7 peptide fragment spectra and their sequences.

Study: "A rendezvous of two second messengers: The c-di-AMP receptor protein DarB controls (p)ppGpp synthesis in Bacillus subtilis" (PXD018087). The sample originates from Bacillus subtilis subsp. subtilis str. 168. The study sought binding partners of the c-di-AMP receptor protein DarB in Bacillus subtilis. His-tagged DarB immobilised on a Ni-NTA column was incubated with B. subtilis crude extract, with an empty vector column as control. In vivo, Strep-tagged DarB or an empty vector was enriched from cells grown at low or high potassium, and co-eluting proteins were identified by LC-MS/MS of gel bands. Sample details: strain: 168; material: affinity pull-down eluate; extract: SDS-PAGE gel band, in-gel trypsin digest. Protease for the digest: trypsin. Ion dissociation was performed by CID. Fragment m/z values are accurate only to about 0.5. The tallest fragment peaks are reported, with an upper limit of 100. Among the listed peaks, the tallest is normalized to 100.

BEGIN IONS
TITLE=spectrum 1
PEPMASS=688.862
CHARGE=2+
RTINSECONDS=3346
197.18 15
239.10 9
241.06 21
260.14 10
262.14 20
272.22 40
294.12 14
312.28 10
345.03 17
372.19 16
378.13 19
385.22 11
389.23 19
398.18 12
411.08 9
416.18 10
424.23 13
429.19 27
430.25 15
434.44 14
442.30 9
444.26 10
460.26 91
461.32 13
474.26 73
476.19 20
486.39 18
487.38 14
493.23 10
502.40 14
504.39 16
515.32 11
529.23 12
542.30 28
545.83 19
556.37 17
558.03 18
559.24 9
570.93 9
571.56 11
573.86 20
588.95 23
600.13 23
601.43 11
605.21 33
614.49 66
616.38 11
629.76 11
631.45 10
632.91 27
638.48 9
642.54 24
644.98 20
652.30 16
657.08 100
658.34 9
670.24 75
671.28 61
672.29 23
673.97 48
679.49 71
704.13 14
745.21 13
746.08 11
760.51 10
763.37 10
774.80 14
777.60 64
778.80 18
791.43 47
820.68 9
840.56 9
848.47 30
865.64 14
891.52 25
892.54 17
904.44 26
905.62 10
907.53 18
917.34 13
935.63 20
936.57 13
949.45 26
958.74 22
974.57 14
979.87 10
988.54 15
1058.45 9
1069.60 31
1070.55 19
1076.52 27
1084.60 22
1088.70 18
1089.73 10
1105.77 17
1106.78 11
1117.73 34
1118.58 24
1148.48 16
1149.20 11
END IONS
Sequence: EAIQSAYQTLPR (0.99)
Calculated monoisotopic mass: 1375.7096 Da; Matched intensity: 21%; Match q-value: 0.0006; Species: Bacillus subtilis
Fragment matches: 272.22 y2+ | 385.22 y3+ | 424.23 b4-H2O+ | 442.30 b4+ | 486.39 y4+ | 529.23 b5+ | 614.49 y5+ | 679.49 p-H2O++ | 763.37 b7+ | 777.60 y6+ | 778.80 y6+ isotope | 848.47 y7+ | 891.52 b8+ | 892.54 b8+ isotope | 935.63 y8+ | 936.57 y8+ isotope | 974.57 b9-H2O+

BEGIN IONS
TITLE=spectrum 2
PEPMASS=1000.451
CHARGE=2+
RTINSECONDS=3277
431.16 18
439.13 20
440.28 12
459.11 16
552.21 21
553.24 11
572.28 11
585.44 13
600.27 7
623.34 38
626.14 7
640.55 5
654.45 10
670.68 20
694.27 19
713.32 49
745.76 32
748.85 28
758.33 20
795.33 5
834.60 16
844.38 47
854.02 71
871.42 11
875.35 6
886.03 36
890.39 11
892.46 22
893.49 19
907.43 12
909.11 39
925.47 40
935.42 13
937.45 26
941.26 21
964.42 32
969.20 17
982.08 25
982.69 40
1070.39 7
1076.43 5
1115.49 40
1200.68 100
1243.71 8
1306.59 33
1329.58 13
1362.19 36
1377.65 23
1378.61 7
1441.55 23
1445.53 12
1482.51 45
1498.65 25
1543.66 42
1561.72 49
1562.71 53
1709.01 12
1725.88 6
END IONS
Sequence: AIQQDDEEM(+15.99)ETAAIYTR (0.99)
Calculated monoisotopic mass: 1998.8841 Da; Matched intensity: 31%; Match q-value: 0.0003; Species: Bacillus subtilis
Fragment matches: 623.34 y5+ | 654.45 b6-NH3+ | 795.33 y7+ | 844.38 y14++ | 907.43 y8-NH3+ | 1076.43 b9+ | 1200.68 y10+ | 1306.59 b11+ | 1329.58 y11+ | 1377.65 b12+ | 1378.61 b12+ isotope | 1543.66 b14-H2O+ | 1561.72 b14+ | 1562.71 b14+ isotope

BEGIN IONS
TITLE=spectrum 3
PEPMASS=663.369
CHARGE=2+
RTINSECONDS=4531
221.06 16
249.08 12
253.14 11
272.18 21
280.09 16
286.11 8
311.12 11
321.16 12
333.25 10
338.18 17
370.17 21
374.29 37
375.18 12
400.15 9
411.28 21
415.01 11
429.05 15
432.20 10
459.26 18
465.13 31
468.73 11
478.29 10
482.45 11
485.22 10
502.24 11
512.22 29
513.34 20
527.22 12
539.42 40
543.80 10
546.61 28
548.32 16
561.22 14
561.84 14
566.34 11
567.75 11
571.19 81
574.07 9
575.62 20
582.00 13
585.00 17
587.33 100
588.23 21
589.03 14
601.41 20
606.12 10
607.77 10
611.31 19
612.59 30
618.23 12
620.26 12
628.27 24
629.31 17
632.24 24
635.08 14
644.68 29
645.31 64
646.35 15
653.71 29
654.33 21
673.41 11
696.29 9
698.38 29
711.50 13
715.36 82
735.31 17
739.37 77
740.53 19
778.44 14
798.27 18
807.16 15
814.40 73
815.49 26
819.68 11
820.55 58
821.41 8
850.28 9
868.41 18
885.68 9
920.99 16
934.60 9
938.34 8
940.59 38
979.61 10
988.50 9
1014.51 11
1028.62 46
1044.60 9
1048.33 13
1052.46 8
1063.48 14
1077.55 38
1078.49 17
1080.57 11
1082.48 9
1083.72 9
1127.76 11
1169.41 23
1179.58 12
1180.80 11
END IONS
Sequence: ALLDVVQPEDVK (0.99)
Calculated monoisotopic mass: 1324.7238 Da; Matched intensity: 31%; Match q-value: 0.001; Species: Bacillus subtilis
Fragment matches: 280.09 b3-H2O+ | 512.22 b5+ | 571.19 y10++ | 587.33 y5+ | 588.23 y5+ isotope | 611.31 b6+ | 654.33 p-H2O++ | 715.36 y6+ | 739.37 b7+ | 740.53 b7+ isotope | 814.40 y7+ | 815.49 y7+ isotope | 1028.62 y9+ | 1063.48 b10-NH3+ | 1080.57 b10+ | 1179.58 b11+

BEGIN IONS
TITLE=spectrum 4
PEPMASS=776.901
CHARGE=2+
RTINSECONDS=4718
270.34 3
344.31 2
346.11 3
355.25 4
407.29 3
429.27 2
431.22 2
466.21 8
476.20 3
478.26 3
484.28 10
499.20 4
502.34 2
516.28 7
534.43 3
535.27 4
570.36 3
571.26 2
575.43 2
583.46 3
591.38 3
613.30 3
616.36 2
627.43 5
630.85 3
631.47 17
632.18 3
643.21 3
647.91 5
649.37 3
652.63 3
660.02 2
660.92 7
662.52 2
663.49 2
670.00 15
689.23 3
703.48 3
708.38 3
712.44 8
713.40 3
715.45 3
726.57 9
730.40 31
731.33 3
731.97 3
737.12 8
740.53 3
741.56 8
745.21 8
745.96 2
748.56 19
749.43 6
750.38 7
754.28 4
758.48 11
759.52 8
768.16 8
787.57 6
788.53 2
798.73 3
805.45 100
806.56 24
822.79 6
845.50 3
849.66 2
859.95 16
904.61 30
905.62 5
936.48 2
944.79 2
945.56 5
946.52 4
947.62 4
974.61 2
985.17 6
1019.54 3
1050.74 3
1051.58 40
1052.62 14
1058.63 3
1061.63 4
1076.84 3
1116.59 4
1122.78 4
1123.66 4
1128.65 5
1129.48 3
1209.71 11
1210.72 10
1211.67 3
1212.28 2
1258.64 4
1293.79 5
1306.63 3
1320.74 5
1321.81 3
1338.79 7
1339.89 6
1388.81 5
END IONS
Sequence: TIESAM(+15.99)VPTEAFLK (0.99)
Calculated monoisotopic mass: 1551.7854 Da; Matched intensity: 60%; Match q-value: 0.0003; Species: Bacillus subtilis
Fragment matches: 344.31 b3+ | 407.29 y3+ | 431.22 b4+ | 484.28 b5-H2O+ | 502.34 b5+ | 631.47 b6-H2O+ | 649.37 b6+ | 670.00 y12++ | 708.38 y6+ | 726.57 y13++ | 730.40 b7-H2O+ | 731.33 b7-H2O+ isotope | 748.56 b7+ | 749.43 b7+ isotope | 768.16 p-H2O++ | 787.57 y7-H2O+ | 805.45 y7+ | 806.56 y7+ isotope | 845.50 b8+ | 904.61 y8+ | 905.62 y8+ isotope | 1051.58 y9+ | 1052.62 y9+ isotope | 1128.65 b11-H2O+ | 1129.48 b11-H2O+ isotope | 1209.71 y11+ | 1210.72 y11+ isotope | 1293.79 b12+ | 1320.74 y12-H2O+ | 1338.79 y12+ | 1339.89 y12+ isotope | 1388.81 b13-H2O+

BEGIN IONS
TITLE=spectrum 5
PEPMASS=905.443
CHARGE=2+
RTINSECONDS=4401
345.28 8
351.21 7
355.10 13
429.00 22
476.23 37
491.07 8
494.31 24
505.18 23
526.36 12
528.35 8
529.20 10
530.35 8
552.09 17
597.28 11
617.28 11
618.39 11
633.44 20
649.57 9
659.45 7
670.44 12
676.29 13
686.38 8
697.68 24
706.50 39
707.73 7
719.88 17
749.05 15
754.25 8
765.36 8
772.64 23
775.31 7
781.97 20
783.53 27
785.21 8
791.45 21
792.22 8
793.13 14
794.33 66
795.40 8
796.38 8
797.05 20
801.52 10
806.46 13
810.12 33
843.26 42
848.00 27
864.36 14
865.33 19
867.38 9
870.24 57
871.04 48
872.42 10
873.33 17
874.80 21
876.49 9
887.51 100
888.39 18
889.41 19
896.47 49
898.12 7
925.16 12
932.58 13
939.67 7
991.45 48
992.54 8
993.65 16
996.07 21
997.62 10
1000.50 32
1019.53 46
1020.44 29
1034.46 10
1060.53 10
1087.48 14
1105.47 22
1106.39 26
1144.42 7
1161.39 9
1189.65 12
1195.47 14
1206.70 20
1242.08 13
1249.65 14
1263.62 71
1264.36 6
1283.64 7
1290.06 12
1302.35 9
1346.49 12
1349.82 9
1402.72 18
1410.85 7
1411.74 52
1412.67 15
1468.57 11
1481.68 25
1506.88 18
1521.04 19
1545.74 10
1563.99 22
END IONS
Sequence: TGGIAFGTNPEM(+15.99)AADLTK (0.99)
Calculated monoisotopic mass: 1808.8615 Da; Matched intensity: 17%; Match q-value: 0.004; Species: Bacillus subtilis
Fragment matches: 476.23 y4+ | 529.20 b6-H2O+ or y5-H2O+ | 765.36 y7+ | 896.47 p-H2O++ | 991.45 y9+ | 992.54 y9+ isotope | 1087.48 y10-H2O+ | 1105.47 y10+ | 1206.70 y11+ | 1263.62 y12+ | 1481.68 y14+ | 1545.74 b16-NH3+

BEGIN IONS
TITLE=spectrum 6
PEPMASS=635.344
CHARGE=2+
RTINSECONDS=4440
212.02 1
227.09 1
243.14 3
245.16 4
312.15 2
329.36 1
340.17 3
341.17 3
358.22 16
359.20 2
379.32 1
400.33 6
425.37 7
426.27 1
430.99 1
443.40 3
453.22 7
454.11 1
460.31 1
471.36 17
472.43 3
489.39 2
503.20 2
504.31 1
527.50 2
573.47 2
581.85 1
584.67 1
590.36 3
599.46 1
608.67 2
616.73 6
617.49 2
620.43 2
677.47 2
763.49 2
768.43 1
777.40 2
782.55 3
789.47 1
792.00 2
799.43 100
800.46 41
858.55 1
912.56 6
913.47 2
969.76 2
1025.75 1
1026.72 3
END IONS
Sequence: EDIIPNVNISR (0.90)
Calculated monoisotopic mass: 1268.6725 Da; Matched intensity: 74%; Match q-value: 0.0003; Species: Bacillus subtilis
Fragment matches: 340.17 b3-H2O+ | 358.22 b3+ | 359.20 b3+ isotope | 400.33 y7++ | 443.40 a4+ | 453.22 b4-H2O+ | 454.11 b4-H2O+ isotope | 471.36 b4+ or y4-H2O+ | 763.49 b7-H2O+ | 782.55 y7-NH3+ | 799.43 y7+ | 800.46 y7+ isotope | 912.56 y8+ | 913.47 y8+ isotope

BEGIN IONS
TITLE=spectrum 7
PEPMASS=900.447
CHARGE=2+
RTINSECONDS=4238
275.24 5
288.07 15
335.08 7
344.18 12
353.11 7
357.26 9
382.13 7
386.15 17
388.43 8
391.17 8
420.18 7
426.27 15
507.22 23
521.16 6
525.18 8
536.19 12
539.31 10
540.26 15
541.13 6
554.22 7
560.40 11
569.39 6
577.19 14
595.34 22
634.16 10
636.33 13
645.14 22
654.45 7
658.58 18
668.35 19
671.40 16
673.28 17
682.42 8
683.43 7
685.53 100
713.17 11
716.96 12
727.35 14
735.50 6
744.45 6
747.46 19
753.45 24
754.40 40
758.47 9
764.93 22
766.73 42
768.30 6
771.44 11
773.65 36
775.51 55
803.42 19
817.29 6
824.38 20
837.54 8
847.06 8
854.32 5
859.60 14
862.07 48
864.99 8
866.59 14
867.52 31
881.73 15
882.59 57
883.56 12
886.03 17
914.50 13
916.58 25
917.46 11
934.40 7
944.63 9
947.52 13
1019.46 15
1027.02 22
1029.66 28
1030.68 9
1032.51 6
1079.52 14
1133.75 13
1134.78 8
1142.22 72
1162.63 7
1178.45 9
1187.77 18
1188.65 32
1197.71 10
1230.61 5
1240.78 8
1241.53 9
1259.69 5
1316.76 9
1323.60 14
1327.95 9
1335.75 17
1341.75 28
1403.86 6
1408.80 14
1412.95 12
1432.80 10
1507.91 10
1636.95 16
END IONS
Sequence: SYTNM(+15.99)GTINELTALQK (0.99)
Calculated monoisotopic mass: 1798.8771 Da; Matched intensity: 27%; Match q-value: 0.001; Species: Bacillus subtilis
Fragment matches: 275.24 y2+ | 388.43 y3+ | 560.40 y5+ | 595.34 b5-H2O+ | 673.28 y6+ | 753.45 b7-H2O+ | 754.40 b7-NH3+ | 766.73 y14-H2O++ | 771.44 b7+ | 775.51 y14++ | 866.59 b8-H2O+ | 867.52 b8-NH3+ | 916.58 y8+ | 917.46 y8+ isotope | 1029.66 y9+ | 1030.68 y9+ isotope | 1187.77 y11+ | 1240.78 b11+ | 1316.76 y12-H2O+ | 1323.60 b12-H2O+ | 1341.75 b12+ | 1507.91 b14-H2O+